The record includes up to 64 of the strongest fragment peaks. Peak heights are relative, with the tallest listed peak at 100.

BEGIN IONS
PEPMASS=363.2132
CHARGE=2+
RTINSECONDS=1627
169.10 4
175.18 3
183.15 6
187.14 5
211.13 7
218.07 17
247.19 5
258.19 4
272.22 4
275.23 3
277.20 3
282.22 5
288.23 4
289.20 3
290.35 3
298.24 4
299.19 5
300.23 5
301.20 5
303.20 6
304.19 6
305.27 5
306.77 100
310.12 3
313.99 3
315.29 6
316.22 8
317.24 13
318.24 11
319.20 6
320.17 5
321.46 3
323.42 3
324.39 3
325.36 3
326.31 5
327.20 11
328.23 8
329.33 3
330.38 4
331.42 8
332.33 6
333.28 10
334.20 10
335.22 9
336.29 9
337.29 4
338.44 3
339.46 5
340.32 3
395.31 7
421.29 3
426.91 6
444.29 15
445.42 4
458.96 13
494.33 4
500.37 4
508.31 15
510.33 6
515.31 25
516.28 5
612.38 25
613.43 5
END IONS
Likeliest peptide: LPAPEAK (fairly high, 90%)
Modifications: none; Calculated mass: 724.4119 Da; Error: -0.1 ppm; Precursor neutral mass: 724.412 Da; Residues whose order the peaks leave open: P4-E5, A6-K7
Labelled peaks: y2 +AK (218.07), y4 +PE (444.29), y5 +A (515.31), y6 +P (612.38), y6++ (306.77), b2 +LP (211.13), b3 +A (282.22), b5 +PE (508.31), a2 (183.15), y4 isotope (445.42), y5 isotope (516.28), y6 isotope (613.43)

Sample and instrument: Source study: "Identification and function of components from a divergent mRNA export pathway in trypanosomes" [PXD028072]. The sample was sourced from Trypanosoma cruzi Dm28c. Sample conditions: strain: Dm28c; genotype: wild type. enzyme=trypsin. MS used: LTQ Orbitrap XL ETD. Fragments were measured at unit resolution, so match them within 0.5 m/z.